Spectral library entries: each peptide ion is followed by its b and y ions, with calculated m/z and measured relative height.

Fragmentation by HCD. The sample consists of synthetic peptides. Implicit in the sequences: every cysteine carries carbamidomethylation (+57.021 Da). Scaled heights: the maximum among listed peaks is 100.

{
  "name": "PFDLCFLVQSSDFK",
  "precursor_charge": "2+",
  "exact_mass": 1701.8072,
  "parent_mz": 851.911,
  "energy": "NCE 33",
  "mz_values": [147.11, 245.13, 294.18, 360.16, 473.24, 496.24, 583.27, 633.27, 711.33, 810.40, 923.48, 1070.55, 1230.58, 1343.67, 1458.69],
  "intensity_values": [24, 31, 32, 100, 15, 10, 28, 11, 26, 32, 28, 25, 31, 19, 22],
  "ion": ["y1", "b2", "y2", "b3", "b4", "y4", "y5", "b5", "y6", "y7", "y8", "y9", "y10", "y11", "y12"]
}

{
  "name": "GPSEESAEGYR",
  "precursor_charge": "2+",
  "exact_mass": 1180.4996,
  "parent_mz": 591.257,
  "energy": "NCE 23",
  "mz_values": [155.08, 175.12, 242.11, 371.16, 395.20, 500.20, 514.22, 524.25, 562.75, 595.28, 658.27, 682.32, 787.31, 811.36, 940.40, 1027.43],
  "intensity_values": [43, 17, 29, 33, 33, 26, 16, 33, 42, 43, 16, 100, 17, 87, 31, 66],
  "ion": ["b2", "y1", "b3", "b4", "y3", "b5", "y9²⁺", "y4", "y10²⁺", "y5", "b7", "y6", "b8", "y7", "y8", "y9"]
}

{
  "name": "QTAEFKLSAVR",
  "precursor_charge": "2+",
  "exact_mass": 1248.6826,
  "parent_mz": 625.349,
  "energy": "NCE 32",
  "mz_values": [175.12, 230.11, 274.19, 301.15, 337.22, 345.22, 410.76, 430.19, 432.26, 475.28, 510.80, 538.29, 545.34, 561.32, 577.26, 673.44, 818.44, 820.50, 949.55, 1020.58, 1075.58, 1121.63],
  "intensity_values": [34, 26, 6, 7, 8, 12, 21, 8, 62, 6, 26, 1, 100, 24, 3, 80, 2, 80, 43, 74, 1, 10],
  "ion": ["y1", "b2", "y2", "b3", "y6²⁺", "y3", "y7²⁺", "b4", "y4", "y8²⁺", "y9²⁺", "b10²⁺", "y5", "y10²⁺", "b5", "y6", "b7", "y7", "y8", "y9", "b10", "y10"]
}

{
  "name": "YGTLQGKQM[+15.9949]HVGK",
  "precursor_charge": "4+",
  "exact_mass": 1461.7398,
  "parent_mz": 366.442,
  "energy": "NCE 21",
  "mz_values": [147.11, 204.13, 221.09, 303.20, 322.14, 358.18, 381.21, 414.89, 422.23, 433.90, 450.74, 514.77, 571.31, 620.30, 715.36],
  "intensity_values": [4, 6, 10, 6, 6, 13, 34, 25, 12, 100, 52, 51, 56, 4, 4],
  "ion": ["y1", "y2", "b2", "y3", "b3", "y6²⁺", "y10³⁺", "y11³⁺", "y7²⁺", "y12³⁺", "y8²⁺", "y9²⁺", "y10²⁺", "b6", "y6"]
}

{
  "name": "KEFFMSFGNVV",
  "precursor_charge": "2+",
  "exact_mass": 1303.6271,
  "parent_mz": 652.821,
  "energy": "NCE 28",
  "mz_values": [118.09, 217.15, 552.28, 594.28, 683.32, 770.35, 917.42, 974.44, 1088.49],
  "intensity_values": [24, 18, 13, 24, 24, 22, 15, 25, 100],
  "ion": ["y1", "y2", "b4", "b10²⁺", "b5", "b6", "b7", "b8", "b9"]
}

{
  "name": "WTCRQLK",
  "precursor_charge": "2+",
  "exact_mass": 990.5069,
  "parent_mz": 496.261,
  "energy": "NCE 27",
  "mz_values": [147.11, 260.20, 288.13, 352.70, 366.67, 388.26, 403.22, 423.21, 544.36, 604.27, 704.39, 732.32, 805.43, 845.41],
  "intensity_values": [72, 16, 23, 5, 16, 3, 56, 20, 13, 7, 100, 38, 93, 82],
  "ion": ["y1", "y2", "b2", "y5²⁺", "b5²⁺", "y3", "y6²⁺", "b6²⁺", "y4", "b4", "y5", "b5", "y6", "b6"]
}

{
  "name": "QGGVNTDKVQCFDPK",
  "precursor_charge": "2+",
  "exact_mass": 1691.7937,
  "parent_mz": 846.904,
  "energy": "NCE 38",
  "mz_values": [147.11, 186.09, 243.11, 244.17, 342.18, 359.19, 506.26, 666.29, 672.29, 794.35, 899.46],
  "intensity_values": [22, 5, 9, 100, 2, 2, 3, 2, 2, 2, 2],
  "ion": ["y1", "b2", "b3", "y2", "b4", "y3", "y4", "y5", "b7", "y6", "b9"]
}